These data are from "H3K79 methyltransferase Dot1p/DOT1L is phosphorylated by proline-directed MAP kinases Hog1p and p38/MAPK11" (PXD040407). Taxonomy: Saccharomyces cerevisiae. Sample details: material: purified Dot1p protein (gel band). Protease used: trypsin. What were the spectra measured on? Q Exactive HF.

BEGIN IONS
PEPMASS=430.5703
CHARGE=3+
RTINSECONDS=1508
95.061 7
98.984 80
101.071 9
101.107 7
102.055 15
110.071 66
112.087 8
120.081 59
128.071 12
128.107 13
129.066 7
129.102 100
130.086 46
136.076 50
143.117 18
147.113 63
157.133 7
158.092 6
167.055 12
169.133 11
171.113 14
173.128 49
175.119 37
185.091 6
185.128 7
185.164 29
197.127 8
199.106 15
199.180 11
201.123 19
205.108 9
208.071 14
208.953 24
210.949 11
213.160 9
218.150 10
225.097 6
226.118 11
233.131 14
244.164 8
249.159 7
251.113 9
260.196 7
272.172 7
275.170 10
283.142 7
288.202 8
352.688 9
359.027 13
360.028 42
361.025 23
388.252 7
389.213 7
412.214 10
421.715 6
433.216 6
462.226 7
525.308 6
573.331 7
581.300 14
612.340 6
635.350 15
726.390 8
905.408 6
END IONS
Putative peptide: (+26)-SHSLINSHIGAK (prob. 45%)
Observed mass: 1288.689 Da
Labelled peaks:
129.102: y1-H2O
110.071: imm H
147.113: y1
130.086: y1-NH3
201.123: y2-NH3
226.118: b4^2+
218.150: y2
275.170: y3
251.113: b2
726.390: y7
388.252: y4
101.107: imm K
433.216: b4-H2O
612.340: y6
525.308: y5